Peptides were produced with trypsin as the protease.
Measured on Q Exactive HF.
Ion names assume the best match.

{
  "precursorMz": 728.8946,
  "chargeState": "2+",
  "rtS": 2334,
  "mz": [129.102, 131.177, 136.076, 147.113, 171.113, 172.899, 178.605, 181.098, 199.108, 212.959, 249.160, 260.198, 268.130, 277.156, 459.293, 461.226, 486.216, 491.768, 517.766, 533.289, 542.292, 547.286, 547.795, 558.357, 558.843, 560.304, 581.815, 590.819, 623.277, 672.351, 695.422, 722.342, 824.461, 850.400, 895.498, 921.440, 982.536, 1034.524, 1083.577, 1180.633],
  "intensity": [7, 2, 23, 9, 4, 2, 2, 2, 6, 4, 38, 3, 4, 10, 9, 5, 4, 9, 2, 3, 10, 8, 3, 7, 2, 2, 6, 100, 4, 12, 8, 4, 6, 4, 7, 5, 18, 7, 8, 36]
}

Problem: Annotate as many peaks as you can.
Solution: 147.113 y1+, 260.198 y2+, 459.293 y5+, 558.357 y6+, 695.422 y7+, 824.461 y8+, 895.498 y9+, 982.536 y10+, 491.768 y10++, 1083.577 y11+, 542.292 y11++, 1180.633 y12+, 590.819 y12++, 672.351 y13++, 277.156 b2+, 129.102 y1-H2O+, 533.289 y11-H2O++, 581.815 y12-H2O++, 249.160 a2+, 171.113 internal PT-CO, 181.098 internal PT-H2O, 199.108 internal PT, 486.216 internal PTSAE, 623.277 internal PTSAEH, 136.076 immonium Y

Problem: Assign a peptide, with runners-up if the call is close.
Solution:
1. IYPTSAEHVGAALK - secure

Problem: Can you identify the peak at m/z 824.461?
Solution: What appears at m/z 824.461 is y8+, namely the last 8 residues (EHVGAALK), charge 1+.